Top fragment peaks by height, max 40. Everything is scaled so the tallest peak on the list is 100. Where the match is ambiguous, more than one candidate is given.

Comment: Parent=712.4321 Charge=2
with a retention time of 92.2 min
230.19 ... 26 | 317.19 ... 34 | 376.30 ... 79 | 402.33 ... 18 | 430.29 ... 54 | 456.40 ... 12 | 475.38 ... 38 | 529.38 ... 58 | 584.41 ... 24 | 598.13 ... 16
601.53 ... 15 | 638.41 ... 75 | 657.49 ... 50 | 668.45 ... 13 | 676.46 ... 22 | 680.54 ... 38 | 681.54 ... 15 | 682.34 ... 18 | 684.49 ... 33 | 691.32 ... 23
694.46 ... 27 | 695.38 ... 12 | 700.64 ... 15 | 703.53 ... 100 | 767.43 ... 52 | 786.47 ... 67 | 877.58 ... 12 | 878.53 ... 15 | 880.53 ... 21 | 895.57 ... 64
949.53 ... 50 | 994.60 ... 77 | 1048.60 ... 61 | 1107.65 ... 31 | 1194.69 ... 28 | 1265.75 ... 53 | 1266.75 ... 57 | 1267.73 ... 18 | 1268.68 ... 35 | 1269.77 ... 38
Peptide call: [+229.1629]-SIVQEYVK[+229.1629]
Confidence: 0.99
Modified residues: a TMT 6/10/11-plex tag on the N-terminus and a TMT 6/10/11-plex tag on K8 | Theoretical neutral mass: 1422.8488 Da | Explained intensity: 63% | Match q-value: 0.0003 | Source protein: tRNA (guanosine(18)-2'-O)-methyltransferase TARBP1 (TARBP1, Q13395) | Residues: 608-615 | Protein's organism: Homo sapiens | Precursor neutral mass: 1422.850 Da | Order not fixed by the main ion series: none
Ions assigned: 317.19: b1; 376.30: y1; 402.33: a2; 430.29: b2; 475.38: y2; 529.38: b3; 638.41: y3; 657.49: b4; 703.53: precursor-H2O^2; 767.43: y4; 786.47: b5; 877.58: y5-H2O; 878.53: y5-NH3; 895.57: y5; 949.53: b6; 994.60: y6; 1048.60: b7; 1107.65: y7

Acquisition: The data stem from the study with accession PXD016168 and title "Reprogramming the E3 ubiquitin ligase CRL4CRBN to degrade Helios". Organism(s): Homo sapiens. Proteins were cut into peptides with trypsin. The fragmentation method was CID, and the measurements were made on Orbitrap Fusion Lumos. Fragment m/z values are accurate only to about 0.5.